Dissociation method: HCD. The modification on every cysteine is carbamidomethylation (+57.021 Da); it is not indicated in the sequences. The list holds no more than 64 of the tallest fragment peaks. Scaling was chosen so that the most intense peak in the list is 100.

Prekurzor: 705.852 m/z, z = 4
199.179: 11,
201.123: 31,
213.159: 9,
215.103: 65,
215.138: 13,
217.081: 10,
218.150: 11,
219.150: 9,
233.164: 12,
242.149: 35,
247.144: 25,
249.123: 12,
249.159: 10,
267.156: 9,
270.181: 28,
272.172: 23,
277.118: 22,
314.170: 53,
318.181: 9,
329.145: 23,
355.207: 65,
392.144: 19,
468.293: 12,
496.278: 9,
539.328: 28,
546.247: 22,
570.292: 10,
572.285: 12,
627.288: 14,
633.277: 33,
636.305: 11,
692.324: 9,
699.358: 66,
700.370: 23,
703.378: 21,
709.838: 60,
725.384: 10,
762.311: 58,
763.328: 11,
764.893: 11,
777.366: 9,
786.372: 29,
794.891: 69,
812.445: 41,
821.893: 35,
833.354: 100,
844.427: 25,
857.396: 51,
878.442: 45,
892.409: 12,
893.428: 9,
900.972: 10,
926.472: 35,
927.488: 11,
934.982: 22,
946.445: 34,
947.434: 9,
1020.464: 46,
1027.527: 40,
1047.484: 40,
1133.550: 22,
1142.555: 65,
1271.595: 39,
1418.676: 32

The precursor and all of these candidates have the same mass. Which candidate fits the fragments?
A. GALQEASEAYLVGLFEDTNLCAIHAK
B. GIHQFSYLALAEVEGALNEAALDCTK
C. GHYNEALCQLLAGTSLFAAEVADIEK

GALQEASEAYLVGLFEDTNLCAIHAK, candidate A.

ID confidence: 0.99
Assignments: y14^2+ (794.891); y6 (699.358); y3 (355.207); y10 (1142.555); y12^2+ (709.838); b9 (857.396); b10 (1020.464); y7 (812.445); y9 (1027.527); y11 (1271.595); y8 (926.472); b3 (242.149); y12 (1418.676); y2-NH3 (201.123); b8 (786.372); y5 (539.328); int LVG (270.181); y15^2+ (844.427); int QEA (329.145); int FE (277.118); b11 (1133.550); int FED (392.144); y11-H2O^2+ (627.288); y4 (468.293); int FE-CO (249.123); y11^2+ (636.305); y2 (218.150); b6 (570.292); int SE (217.081); y16^2+ (900.972); int LV (213.159); int GLF (318.181)